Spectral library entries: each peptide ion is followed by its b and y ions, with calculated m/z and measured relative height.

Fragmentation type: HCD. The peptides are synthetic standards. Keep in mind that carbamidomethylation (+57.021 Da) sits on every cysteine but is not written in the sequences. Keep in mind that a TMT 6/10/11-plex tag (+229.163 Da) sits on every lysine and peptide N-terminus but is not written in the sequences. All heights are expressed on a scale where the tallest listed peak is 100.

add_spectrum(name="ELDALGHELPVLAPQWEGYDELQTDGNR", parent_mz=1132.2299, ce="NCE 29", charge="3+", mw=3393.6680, msms=[
    (175.119, 2, "y1"),
    (346.183, 19, "y3"),
    (359.213, 1, "b1"),
    (461.210, 2, "y4"),
    (483.266, 21, "b7(2+)"),
    (547.788, 92, "b8(2+)"),
    (562.258, 6, "y5"),
    (587.324, 9, "b3"),
    (604.330, 100, "b9(2+)"),
    (652.856, 22, "b10(2+)"),
    (658.361, 4, "b4"),
    (690.317, 6, "y6"),
    (702.390, 51, "b11(2+)"),
    (758.932, 39, "b12(2+)"),
    (771.445, 8, "b5"),
    (791.842, 1, "y13(2+)"),
    (794.451, 40, "b13(2+)"),
    (803.401, 5, "y7"),
    (828.466, 17, "b6"),
    (904.398, 22, "y15(2+)"),
    (907.006, 6, "b15(2+)"),
    (932.443, 11, "y8"),
    (939.916, 4, "y16(2+)"),
    (965.525, 9, "b7"),
    (1000.046, 1, "b16(2+)"),
    (1047.470, 7, "y9"),
    (1064.568, 5, "b17(2+)"),
    (1093.078, 1, "b18(2+)"),
    (1094.568, 26, "b8"),
    (1207.652, 37, "b9"),
    (1210.533, 4, "y10"),
    (1232.123, 1, "b20(2+)"),
    (1267.555, 23, "y11"),
    (1296.645, 1, "b21(2+)"),
    (1353.187, 1, "b22(2+)"),
    (1396.598, 12, "y12"),
    (1403.773, 6, "b11"),
    (1516.857, 9, "b12"),
    (1582.677, 13, "y13"),
    (1587.894, 17, "b13"),
    (1710.735, 3, "y14"),
    (1807.788, 53, "y15"),
    (1878.825, 14, "y16"),
    (1991.909, 5, "y17")
])

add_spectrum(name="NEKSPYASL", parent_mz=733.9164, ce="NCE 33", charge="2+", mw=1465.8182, msms=[
    (132.102, 1, "y1"),
    (219.134, 4, "y2"),
    (344.213, 8, "b1"),
    (459.276, 27, "b4(2+)"),
    (473.256, 10, "b2"),
    (507.803, 3, "b5(2+)"),
    (550.287, 6, "y5"),
    (589.335, 93, "b6(2+)"),
    (624.853, 100, "b7(2+)"),
    (637.319, 2, "y6"),
    (668.369, 59, "b8(2+)"),
    (830.514, 5, "b3"),
    (917.546, 8, "b4"),
    (994.577, 7, "y7"),
    (1123.620, 4, "y8"),
    (1177.662, 2, "b6")
])

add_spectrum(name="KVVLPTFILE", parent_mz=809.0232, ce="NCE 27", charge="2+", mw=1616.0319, msms=[
    (261.145, 7, "y2"),
    (374.229, 1, "y3"),
    (498.355, 1, "b5(2+)"),
    (548.878, 6, "b6(2+)"),
    (622.413, 48, "b7(2+)"),
    (678.955, 100, "b8(2+)"),
    (719.397, 5, "y6"),
    (735.497, 48, "b9(2+)"),
    (785.565, 3, "b3"),
    (832.482, 1, "y7"),
    (898.649, 7, "b4"),
    (1096.749, 1, "b6"),
    (1243.818, 2, "b7"),
    (1356.902, 2, "b8")
])

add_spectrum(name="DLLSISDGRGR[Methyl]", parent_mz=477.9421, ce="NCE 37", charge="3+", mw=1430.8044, msms=[
    (189.135, 6, "y1"),
    (230.143, 100, "y4(2+)"),
    (246.156, 9, "y2"),
    (287.656, 2, "y5(2+)"),
    (331.172, 2, "y6(2+)"),
    (345.197, 18, "b1"),
    (387.714, 2, "y7(2+)"),
    (431.230, 3, "y8(2+)"),
    (458.281, 28, "b2"),
    (459.279, 15, "y4"),
    (487.773, 4, "y9(2+)"),
    (544.315, 11, "y10(2+)"),
    (571.365, 19, "b3"),
    (574.306, 1, "y5"),
    (593.835, 1, "b9(2+)"),
    (658.397, 20, "b4"),
    (771.481, 2, "b5"),
    (858.513, 1, "b6"),
    (973.540, 5, "b7"),
    (974.538, 5, "y9")
])